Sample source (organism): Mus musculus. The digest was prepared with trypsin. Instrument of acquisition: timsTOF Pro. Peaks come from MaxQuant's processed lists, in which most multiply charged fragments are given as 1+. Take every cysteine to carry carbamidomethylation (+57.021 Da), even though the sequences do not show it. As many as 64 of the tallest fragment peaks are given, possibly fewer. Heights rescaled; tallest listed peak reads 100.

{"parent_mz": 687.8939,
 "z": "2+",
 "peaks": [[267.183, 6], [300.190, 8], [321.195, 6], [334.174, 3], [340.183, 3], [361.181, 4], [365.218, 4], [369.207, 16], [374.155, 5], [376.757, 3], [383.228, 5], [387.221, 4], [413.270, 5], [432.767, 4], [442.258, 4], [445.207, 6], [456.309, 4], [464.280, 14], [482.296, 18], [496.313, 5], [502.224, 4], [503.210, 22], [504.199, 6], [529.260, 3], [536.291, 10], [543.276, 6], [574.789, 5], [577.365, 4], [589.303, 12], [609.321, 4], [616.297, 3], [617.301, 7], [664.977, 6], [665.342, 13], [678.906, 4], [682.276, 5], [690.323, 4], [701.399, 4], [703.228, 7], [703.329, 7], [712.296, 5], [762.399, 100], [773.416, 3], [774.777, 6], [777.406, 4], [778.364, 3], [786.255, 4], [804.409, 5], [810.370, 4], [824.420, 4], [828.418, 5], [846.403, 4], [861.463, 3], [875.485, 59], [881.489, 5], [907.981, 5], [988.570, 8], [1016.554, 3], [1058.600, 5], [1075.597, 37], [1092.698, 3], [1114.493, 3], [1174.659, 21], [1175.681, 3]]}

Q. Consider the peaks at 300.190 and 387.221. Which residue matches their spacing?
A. The separation is 87.031, consistent with serine (S) at residue mass 87.032.

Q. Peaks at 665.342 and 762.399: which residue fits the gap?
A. gap=97.057; residue=proline (P); residue mass=97.053

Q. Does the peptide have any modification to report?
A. Modifications to report: none.

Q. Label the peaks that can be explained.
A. 665.342 -> y5; 762.399 -> y6; 875.485 -> y7; 988.570 -> y8; 1075.597 -> y9; 1174.659 -> y10; 300.190 -> b3; 387.221 -> b4; 369.207 -> b4-H2O; 482.296 -> b5-H2O; 340.183 -> internal-LPE; 413.270 -> internal-LVSL; 503.210 -> internal-PEFE; 616.297 -> internal-PEFEL

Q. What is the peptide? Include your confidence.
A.
  SLVSLLPEFELK (0.99)